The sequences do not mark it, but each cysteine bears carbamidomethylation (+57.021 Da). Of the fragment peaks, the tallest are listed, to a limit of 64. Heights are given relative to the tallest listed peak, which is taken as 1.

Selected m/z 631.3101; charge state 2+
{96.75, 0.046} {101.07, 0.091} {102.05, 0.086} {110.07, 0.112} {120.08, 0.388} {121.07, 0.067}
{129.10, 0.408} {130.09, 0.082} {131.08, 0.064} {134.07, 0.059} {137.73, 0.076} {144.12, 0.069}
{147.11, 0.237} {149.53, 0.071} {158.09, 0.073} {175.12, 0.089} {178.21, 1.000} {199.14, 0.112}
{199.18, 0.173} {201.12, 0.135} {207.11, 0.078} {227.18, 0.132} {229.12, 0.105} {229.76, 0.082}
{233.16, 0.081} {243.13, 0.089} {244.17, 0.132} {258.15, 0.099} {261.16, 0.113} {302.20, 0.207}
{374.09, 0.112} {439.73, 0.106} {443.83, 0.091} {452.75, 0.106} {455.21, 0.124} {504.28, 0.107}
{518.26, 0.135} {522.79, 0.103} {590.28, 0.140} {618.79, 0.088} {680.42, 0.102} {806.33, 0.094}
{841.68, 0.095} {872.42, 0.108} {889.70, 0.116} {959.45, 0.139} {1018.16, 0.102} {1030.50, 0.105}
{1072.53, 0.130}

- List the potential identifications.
  1) [Acetyl]-FLNQNNVENK: near certain, 99%

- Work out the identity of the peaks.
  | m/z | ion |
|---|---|
| 101.07 | imm Q |
| 102.05 | imm E |
| 120.08 | imm F |
| 129.10 | y1-H2O |
| 130.09 | y1-NH3 |
| 147.11 | y1 |
| 261.16 | y2 |
| 872.42 | b7 |
| 959.45 | y8 |
| 1072.53 | y9 |

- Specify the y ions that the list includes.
  y1, y2, y8 and y9.

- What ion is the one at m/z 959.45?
  At m/z 959.45 the ion is y8, which denotes the last 8 residues (NQNNVENK), charge 1+.

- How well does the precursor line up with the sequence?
  The computed m/z is 631.3122; the error is therefore -3.3 ppm.